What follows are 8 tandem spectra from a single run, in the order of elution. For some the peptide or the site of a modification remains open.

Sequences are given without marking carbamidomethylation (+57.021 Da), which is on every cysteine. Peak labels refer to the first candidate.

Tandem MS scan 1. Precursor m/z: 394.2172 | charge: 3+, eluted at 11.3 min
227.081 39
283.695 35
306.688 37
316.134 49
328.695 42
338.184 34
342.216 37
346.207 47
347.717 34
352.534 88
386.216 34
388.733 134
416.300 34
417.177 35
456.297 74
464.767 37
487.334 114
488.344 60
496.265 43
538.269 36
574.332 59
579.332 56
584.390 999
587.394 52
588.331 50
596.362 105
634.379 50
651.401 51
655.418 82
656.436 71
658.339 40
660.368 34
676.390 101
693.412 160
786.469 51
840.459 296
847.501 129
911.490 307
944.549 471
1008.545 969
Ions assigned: -
Interpretation: not identified

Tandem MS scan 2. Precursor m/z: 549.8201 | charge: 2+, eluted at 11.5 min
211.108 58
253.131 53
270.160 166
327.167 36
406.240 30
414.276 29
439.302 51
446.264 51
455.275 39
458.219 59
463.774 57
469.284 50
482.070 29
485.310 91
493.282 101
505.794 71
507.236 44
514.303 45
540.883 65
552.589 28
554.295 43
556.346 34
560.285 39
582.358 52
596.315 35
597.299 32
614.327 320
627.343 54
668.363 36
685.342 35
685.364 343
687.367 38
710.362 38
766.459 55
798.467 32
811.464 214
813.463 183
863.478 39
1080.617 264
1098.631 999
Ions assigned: 614.327 is y6; 685.364 is y7 +A; 813.463 is y8 +K; 463.774 is y9(2+) +L; 514.303 is y10(2+) +T; 414.276 is b4; 485.310 is b5 +A; 582.358 is b6 +P; 811.464 is b9 +SAA; 406.240 is b9(2+); 596.315 is y6-H2O; 597.299 is y6-NH3; 505.794 is y10-NH3(2+); 1098.631 is precursor; 327.167 is int. APSA
Interpretation: ATLKAPSAAP(ox)R (prob. 70%)

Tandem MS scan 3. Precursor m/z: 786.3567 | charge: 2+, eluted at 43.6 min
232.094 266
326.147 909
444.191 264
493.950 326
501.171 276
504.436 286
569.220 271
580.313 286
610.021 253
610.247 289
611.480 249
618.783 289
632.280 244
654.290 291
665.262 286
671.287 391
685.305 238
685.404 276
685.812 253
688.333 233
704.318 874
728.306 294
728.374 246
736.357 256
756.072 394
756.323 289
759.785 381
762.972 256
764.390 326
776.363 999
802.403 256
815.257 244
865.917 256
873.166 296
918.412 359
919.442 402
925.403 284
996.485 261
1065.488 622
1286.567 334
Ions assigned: 704.318 is y6; 918.412 is y8 +N(deam)V; 1065.488 is y9 +F; 654.290 is b6; 685.305 is y12-NH3(2+); 326.147 is b4-H2O; 685.812 is y12-NH3(2+) isotope
Interpretation: NATGYFN(deam)VLN(deam)DEGR (prob. 55%)

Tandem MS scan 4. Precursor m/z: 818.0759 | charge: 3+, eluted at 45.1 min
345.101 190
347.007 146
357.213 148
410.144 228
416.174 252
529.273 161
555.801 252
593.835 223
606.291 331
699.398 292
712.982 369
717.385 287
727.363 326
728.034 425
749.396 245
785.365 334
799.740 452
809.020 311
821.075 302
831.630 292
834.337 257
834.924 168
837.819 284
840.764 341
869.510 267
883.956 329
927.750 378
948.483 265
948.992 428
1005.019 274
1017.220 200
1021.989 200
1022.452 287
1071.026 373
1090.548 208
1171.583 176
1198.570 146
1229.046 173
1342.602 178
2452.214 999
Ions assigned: 555.801 is y10(2+); 883.956 is y17(2+); 948.483 is y18(2+) +E; 1005.019 is y19(2+) +I; 1090.548 is y21(2+) +NG; 948.992 is y18(2+) isotope
Interpretation: GDVNGIEVGAN(deam)SNIQDNAIVHVSK picked at isotope +1 (prob. 20%); or GDVN(deam)GIEVGANSN(deam)IQDNAIVHVSK (prob. 15%); or GDVN(deam)GIEVGAN(deam)SNIQDNAIVHVSK (prob. 10%)

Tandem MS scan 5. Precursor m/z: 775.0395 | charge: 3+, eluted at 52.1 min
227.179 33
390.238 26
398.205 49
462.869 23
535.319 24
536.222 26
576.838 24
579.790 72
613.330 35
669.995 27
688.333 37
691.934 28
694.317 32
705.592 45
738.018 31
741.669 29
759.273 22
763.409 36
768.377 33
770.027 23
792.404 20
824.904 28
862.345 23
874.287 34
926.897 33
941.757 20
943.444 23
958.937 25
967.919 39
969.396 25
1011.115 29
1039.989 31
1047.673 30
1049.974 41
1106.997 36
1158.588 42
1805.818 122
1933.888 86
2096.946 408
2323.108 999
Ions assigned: 398.205 is y4; 613.330 is y6 +KS; 1158.588 is y11; 579.790 is y11(2+); 1805.818 is y16; 1933.888 is y17 +Q; 2096.946 is y18 +Y; 227.179 is b2 +II; 390.238 is b3 +Y; 958.937 is y17-NH3(2+); 1039.989 is y18-H2O(2+); 2323.108 is precursor
Interpretation: IIYQCLNEMPDGLYKSPD(-h2o)GK (prob. 35%)

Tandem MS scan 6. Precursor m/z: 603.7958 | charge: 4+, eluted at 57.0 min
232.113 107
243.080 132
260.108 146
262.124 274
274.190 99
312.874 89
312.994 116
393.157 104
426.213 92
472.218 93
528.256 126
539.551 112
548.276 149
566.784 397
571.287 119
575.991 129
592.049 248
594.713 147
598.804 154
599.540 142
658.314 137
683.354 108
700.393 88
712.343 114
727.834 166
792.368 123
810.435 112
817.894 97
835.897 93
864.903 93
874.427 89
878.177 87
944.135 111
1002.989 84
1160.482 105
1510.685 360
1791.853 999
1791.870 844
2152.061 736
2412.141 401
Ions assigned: 274.190 is y2 +VR; 1510.685 is y12; 1791.853 is y15 +PIA; 1002.989 is y17(2+) +NV; 2152.061 is y18 +F; 260.108 is b2 +MQ; 548.276 is b10(2+); 243.080 is b2-NH3; 232.113 is a2
Interpretation: MQFNVPIAGHGDCYDRYLVR picked at isotope +1 (prob. 90%)
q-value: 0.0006 | Residues the ladder does not order: M1-Q2, N4-V5, P6-A8, G9-H10, G11-L18, V19-R20

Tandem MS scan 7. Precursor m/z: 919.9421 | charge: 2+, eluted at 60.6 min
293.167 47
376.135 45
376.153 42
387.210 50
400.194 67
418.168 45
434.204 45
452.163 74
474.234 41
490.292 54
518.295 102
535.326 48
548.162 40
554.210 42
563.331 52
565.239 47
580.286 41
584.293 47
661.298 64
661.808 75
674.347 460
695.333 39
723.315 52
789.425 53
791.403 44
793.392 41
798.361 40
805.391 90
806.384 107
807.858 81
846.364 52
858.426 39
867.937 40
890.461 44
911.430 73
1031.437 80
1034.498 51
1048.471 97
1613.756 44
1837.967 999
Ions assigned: 674.347 is y6; 805.391 is y7 +M; 1048.471 is y9 +NE; 661.298 is y11(2+) +CL; 518.295 is b4; 791.403 is b6 +CL; 1034.498 is b8 +NE; 1031.437 is y9-NH3; 911.430 is precursor-NH3(2+); 565.239 is int. IYQC
Interpretation: IIYQCLNEMPD(-h2o)GLYK (prob. 25%)

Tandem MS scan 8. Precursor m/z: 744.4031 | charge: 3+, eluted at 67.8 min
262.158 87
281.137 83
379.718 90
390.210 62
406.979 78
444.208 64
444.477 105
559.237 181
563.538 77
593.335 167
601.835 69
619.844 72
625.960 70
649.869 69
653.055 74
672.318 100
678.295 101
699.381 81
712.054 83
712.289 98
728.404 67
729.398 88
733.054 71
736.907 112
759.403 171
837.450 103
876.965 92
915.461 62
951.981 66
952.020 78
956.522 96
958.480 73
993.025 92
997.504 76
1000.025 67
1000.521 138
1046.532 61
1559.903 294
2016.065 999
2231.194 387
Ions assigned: -
Interpretation: unknown

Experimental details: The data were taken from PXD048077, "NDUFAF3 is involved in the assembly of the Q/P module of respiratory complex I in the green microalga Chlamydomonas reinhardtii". The biological material was derived from Chlamydomonas reinhardtii. Enzyme used for proteolysis: trypsin. The spectra were recorded on Q Exactive.